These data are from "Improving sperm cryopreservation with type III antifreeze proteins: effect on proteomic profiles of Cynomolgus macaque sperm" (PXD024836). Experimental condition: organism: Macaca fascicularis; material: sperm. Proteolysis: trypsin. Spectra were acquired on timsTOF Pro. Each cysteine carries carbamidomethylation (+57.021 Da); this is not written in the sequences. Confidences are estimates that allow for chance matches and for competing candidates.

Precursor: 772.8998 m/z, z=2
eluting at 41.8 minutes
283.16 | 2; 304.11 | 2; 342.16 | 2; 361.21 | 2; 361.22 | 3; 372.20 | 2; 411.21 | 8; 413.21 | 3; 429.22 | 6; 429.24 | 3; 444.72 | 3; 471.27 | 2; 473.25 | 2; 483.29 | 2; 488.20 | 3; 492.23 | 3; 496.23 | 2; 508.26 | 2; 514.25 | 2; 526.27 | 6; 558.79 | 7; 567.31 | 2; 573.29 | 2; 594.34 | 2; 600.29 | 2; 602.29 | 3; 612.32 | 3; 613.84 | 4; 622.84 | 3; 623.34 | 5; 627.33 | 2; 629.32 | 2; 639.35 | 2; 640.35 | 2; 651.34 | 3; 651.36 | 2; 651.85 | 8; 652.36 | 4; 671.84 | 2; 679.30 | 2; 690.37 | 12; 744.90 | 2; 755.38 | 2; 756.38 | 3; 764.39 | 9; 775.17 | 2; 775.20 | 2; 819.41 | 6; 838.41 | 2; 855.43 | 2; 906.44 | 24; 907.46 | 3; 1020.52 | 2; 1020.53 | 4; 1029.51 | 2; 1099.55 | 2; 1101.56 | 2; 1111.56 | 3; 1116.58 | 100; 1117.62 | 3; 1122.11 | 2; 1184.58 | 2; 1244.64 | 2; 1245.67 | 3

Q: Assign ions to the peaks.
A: 1116.58 (y10); 906.44 (y8); 690.37 (y6); 764.39 (precursor-NH3(2+)); 411.21 (b4-H2O); 558.79 (y10(2+)); 526.27 (b5); 819.41 (y7); 429.22 (b4); 613.84 (y11-H2O(2+)); 622.84 (y11(2+)); 444.72 (y8-H2O(2+)); 361.22 (y3); 514.25 (int(PISES)); 855.43 (b8); 639.35 (b6); 838.41 (b8-NH3); 508.26 (b5-H2O); 627.33 (int(PISESL)); 1099.55 (y10-NH3); 651.36 (y12(2+)); 1184.58 (b11); 372.20 (int(WGK))

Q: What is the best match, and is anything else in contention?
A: GWGKPISESLESVR
How sure: 0.99

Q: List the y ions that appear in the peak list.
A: y3, y6, y7, y8, y10, y11 and y12.

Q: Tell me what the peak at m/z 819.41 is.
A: Peak m/z 819.41 -> y7: the last 7 residues (ESLESVR), charge 1+.